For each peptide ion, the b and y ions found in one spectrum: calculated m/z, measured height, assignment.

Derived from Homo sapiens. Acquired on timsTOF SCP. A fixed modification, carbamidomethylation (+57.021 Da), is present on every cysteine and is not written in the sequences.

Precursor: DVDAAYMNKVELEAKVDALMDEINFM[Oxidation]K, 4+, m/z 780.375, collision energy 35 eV
330.130 55 b3
401.167 12 b4
441.217 100 y3
472.204 45 b5
522.230 80 y8 2+
555.260 44 y4
635.267 31 b6
668.344 43 y5
766.308 54 b7
797.386 20 y6
912.413 47 y7
946.459 47 b17 2+
981.977 48 b18 2+
1043.454 15 y8
1107.514 48 b10
1120.071 59 y19 2+
1161.553 70 b21 2+
1227.575 58 y10
1342.602 49 y11
1349.641 69 b12
1640.802 6 y14

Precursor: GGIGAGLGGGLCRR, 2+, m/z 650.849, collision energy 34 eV
228.134 34 b3
285.156 58 b4
356.193 100 b5
413.214 42 b6
491.251 30 y3
526.298 15 b7
583.320 35 b8
661.356 27 y5
945.505 43 y9
1126.579 33 b13

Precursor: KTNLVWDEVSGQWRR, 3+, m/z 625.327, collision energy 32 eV
457.277 69 b4
556.345 36 b5
659.818 49 y10 2+
765.894 85 y12 2+
822.916 100 y13 2+
873.440 60 y14 2+
986.494 46 b8